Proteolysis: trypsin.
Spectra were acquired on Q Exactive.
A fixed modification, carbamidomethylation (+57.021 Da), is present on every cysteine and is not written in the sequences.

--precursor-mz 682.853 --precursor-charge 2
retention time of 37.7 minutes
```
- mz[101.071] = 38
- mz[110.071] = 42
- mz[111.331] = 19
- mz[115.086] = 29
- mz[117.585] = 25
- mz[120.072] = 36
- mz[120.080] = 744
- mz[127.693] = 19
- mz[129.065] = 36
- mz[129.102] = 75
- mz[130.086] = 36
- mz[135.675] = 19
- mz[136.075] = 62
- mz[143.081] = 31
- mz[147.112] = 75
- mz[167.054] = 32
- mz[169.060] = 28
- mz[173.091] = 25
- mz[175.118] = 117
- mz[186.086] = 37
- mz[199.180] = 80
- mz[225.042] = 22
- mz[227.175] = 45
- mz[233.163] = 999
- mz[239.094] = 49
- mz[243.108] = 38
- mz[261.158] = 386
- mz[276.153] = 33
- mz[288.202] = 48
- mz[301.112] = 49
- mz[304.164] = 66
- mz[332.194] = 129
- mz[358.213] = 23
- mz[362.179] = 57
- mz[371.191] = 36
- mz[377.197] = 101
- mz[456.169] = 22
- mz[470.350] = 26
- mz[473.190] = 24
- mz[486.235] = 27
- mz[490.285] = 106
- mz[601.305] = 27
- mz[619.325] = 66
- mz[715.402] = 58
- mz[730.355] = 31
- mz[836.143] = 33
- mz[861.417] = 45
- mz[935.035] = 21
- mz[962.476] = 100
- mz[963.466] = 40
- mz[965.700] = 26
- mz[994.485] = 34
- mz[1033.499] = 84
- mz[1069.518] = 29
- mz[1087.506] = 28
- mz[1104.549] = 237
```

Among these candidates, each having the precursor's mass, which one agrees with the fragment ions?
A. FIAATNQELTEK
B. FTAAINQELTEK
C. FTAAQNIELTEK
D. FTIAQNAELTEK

A, which is FIAATNQELTEK. Matching the b and y ions to the spectrum gives 11 for A, 6 for B, 5 for C and 5 for D.

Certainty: 0.99
Peak annotations:
- imm(Q), 101.071
- int. AA-CO, 115.086
- imm(F), 120.080
- y1-H2O, 129.102
- y1-NH3, 130.086
- int. AA, 143.081
- y1, 147.112
- int. AT, 173.091
- a2, 233.163
- int. NQ, 243.108
- b2, 261.158
- y2, 276.153
- b3, 332.194
- int. QEL, 371.191
- y3, 377.197
- y4, 490.285
- b6-NH3, 601.305
- y5, 619.325
- y6-NH3, 730.355
- y7, 861.417
- y8, 962.476
- y9, 1033.499
- y10-NH3, 1087.506
- y10, 1104.549